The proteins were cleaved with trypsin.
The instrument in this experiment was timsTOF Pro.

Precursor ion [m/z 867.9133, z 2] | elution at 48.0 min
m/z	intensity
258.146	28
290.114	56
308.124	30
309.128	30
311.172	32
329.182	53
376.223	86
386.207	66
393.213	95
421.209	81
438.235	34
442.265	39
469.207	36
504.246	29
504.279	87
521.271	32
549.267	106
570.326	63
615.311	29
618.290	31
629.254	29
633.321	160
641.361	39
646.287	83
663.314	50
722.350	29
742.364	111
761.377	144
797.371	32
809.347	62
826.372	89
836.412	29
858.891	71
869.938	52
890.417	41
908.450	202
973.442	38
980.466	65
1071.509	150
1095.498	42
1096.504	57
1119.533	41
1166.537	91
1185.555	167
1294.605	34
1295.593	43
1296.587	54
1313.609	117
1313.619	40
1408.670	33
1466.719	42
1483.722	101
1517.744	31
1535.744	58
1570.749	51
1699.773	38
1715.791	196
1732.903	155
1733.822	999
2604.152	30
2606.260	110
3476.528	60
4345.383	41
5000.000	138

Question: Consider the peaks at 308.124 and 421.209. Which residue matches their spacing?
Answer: Gap: 113.085 | Match: leucine or isoleucine (L/I) | Residue mass: 113.084

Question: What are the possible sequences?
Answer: YSGLENYFQEQTQK (probable)

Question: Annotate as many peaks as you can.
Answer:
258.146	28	y2-NH3
290.114	56	b3-H2O
308.124	30	b3
309.128	30	none
311.172	32	none
329.182	53	none
376.223	86	y3
386.207	66	none
393.213	95	a4
421.209	81	b4
438.235	34	none
442.265	39	none
469.207	36	none
504.246	29	none
504.279	87	y4
521.271	32	none
549.267	106	none
570.326	63	none
615.311	29	y5-H2O
618.290	31	none
629.254	29	none
633.321	160	y5
641.361	39	none
646.287	83	b6-H2O
663.314	50	none
722.350	29	none
742.364	111	none
761.377	144	y6
797.371	32	none
809.347	62	b7-H2O
826.372	89	none
836.412	29	none
858.891	71	prec-H2O^2
869.938	52	none
890.417	41	none
908.450	202	y7
973.442	38	none
980.466	65	none
1071.509	150	y8
1095.498	42	none
1096.504	57	none
1119.533	41	none
1166.537	91	none
1185.555	167	y9
1294.605	34	none
1295.593	43	none
1296.587	54	y10-H2O
1313.609	117	none
1313.619	40	none
1408.670	33	none
1466.719	42	none
1483.722	101	none
1517.744	31	none
1535.744	58	none
1570.749	51	none
1699.773	38	none
1715.791	196	none
1732.903	155	none
1733.822	999	none
2604.152	30	none
2606.260	110	none
3476.528	60	none
4345.383	41	none
5000.000	138	none

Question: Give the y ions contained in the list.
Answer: y3, y4, y5, y6, y7, y8 and y9.

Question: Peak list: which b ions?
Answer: b3 and b4.

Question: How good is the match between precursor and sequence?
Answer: By calculation the m/z is 867.9021, which means an error of +12.9 ppm.

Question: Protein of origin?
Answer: Uncharacterized protein (JYZ213_LOCUS18393, A0A819CYA4, Adineta steineri), residues 296 to 309 (other genes whose proteins hold it: 4).